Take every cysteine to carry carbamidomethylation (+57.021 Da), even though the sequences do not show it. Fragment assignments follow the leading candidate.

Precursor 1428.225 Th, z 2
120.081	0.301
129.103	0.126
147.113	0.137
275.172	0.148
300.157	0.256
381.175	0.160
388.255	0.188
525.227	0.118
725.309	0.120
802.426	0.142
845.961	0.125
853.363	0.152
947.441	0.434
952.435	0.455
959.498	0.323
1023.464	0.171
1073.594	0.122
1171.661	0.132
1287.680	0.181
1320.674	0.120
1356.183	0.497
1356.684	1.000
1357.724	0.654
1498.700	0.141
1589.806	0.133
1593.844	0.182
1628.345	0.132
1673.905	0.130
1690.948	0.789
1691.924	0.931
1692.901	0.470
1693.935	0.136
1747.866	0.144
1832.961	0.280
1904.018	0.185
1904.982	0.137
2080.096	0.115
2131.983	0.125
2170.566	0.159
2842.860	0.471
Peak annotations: 147.113 y1, 275.172 y2, 388.255 y3, 959.498 y8, 1171.661 y10, 1357.724 y12, 1832.961 y16, 1904.018 y17, 1356.183 y25 2+, 525.227 b6, 725.309 b8, 853.363 b9, 952.435 b10, 1023.464 b11, 1498.700 b15, 129.103 y1-H2O, 381.175 int PPGE, 120.081 imm. F, 1356.684 y25 2+ isotope
Shortlist:
  SGPPGEEAQVASQFIADVIENSQIIQK, 0.90
Monoisotopic mass: 2854.4349 Da | Bond coverage: 12 of 26 | Protein match: Exosome complex component RRP43 (EXOSC8, Q96B26) | Neutral mass: 2854.435 Da

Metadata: Organism of origin: Homo sapiens. Experimental condition: material: cell line; strain: TOV112D. Proteolysis: trypsin. Precursor fragmentation: HCD.